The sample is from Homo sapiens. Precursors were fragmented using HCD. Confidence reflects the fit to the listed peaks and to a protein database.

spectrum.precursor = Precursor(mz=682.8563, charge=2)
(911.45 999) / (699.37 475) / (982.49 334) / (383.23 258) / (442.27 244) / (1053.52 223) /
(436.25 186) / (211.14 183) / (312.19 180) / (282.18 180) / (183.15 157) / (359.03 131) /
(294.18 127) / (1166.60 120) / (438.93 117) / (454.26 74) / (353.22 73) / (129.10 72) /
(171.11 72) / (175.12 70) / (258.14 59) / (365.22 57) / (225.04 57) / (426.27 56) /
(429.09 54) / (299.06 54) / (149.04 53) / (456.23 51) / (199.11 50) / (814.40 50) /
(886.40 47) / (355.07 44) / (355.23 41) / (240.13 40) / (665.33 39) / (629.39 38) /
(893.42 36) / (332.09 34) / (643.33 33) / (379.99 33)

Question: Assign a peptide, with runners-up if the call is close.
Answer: TPLAAPN[Deamidated]GAEPLGR
Confidence: confident

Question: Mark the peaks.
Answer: a2 171.11; y1 175.12; internal-PL-CO 183.15; b2 199.11; internal-PL 211.14; internal-AAP 240.13; internal-PLA 282.18; b3-H2O 294.18; b3 312.19; internal-PLAA 353.22; a4 355.23; b4-H2O 365.22; b4 383.23; a5 426.27; b5-H2O 436.25; y4 442.27; b5 454.26; y9++ 456.23; y7 699.37; y8 814.40; y9 911.45; y10 982.49; y11 1053.52

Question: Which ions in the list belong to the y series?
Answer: y1, y4, y7, y8, y9, y10 and y11.